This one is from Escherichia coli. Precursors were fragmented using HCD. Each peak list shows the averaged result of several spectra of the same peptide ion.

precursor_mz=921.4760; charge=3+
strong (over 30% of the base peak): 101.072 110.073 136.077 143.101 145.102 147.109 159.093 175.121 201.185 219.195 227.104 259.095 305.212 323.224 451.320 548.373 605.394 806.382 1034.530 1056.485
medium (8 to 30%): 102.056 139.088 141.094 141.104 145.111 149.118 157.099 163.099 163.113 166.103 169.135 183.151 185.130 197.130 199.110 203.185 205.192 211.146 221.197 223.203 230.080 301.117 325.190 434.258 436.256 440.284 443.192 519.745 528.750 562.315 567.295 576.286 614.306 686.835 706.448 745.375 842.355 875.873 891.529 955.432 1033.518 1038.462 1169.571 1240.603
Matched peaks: Q immonium (101.072), internal-ADN (301.117), tag ion (305.212), b1 (436.256), y1 (451.320), y2 (548.373), b2 (567.295), y3 (605.394), y4 (706.448), b4 (842.355), y6 (891.529), b5 (955.432), b6 (1056.485), b7 (1169.571), b8 (1240.603)
Best match: [+304.2054]-MMC[+57.0215]DLTIAADNAIFGQTGPK[+304.2054]
Match confidence: 99%
Mods: an iTRAQ 8-plex tag on the N-terminus, carbamidomethylation on C3 and an iTRAQ 8-plex tag on K20
Formula: C105[13C]14H196N30[15N]2O36S3
Backbone bonds with an ion: 12 of 19
Species: Escherichia coli
Order not shown by the fragments: C3-D4, A9-F14, G15-Q16